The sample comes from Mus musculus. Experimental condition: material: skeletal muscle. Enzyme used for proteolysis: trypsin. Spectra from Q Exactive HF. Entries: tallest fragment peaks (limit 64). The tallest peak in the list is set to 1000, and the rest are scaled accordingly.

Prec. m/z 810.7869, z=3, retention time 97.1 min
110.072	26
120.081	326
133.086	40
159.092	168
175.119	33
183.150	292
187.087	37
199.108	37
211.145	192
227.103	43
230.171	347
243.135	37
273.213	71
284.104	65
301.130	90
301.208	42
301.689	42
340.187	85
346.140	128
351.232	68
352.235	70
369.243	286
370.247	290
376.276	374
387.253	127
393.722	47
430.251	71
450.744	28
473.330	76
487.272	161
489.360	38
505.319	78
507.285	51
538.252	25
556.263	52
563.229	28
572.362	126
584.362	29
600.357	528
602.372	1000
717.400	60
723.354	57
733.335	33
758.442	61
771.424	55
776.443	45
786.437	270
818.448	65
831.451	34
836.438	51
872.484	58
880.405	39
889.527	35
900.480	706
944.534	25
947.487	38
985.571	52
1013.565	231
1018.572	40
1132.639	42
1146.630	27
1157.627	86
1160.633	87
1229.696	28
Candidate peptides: {"(+229.16)-AEGLWNLFLPLETDPEK(+229.16)": "99%"}
Calculated mass: 2429.3248 Da
Mass error: +5.8 ppm
Explained intensity: 75%
Annotated peaks:
110.072	26 [?]
120.081	326 [immonium F]
133.086	40 [?]
159.092	168 [immonium W]
175.119	33 [?]
183.150	292 [LP-CO internal]
187.087	37 [?]
199.108	37 [PE-CO internal]
211.145	192 [LP internal]
227.103	43 [PE internal]
230.171	347 [intact tag]
243.135	37 [LE internal]
273.213	71 [a1]
284.104	65 [?]
301.130	90 [WN internal]
301.208	42 [b1]
301.689	42 [y3++]
340.187	85 [PLE internal]
346.140	128 [?]
351.232	68 [?]
352.235	70 [?]
369.243	286 [?]
370.247	290 [?]
376.276	374 [y1]
387.253	127 [?]
393.722	47 [?]
430.251	71 [b2]
450.744	28 [?]
473.330	76 [?]
487.272	161 [b3]
489.360	38 [?]
505.319	78 [y2]
507.285	51 [?]
538.252	25 [?]
556.263	52 [PLETD internal]
563.229	28 [?]
572.362	126 [a4]
584.362	29 [y3-H2O]
600.357	528 [b4]
602.372	1000 [y3]
717.400	60 [y4]
723.354	57 [?]
733.335	33 [?]
758.442	61 [a5]
771.424	55 [?]
776.443	45 [?]
786.437	270 [b5]
818.448	65 [y5]
831.451	34 [?]
836.438	51 [?]
872.484	58 [a6]
880.405	39 [?]
889.527	35 [?]
900.480	706 [b6]
944.534	25 [?]
947.487	38 [y6]
985.571	52 [a7]
1013.565	231 [b7]
1018.572	40 [?]
1132.639	42 [?]
1146.630	27 [?]
1157.627	86 [y8]
1160.633	87 [b8]
1229.696	28 [?]
Likely also present: (+229.16)-DYTNLPEAAPLLTILDMSAR, 3+, precursor 811.77. Ions: 175.12 = y1, 723.35 = b4, 836.44 = b5, 1132.64 = y10, 1229.70 = y11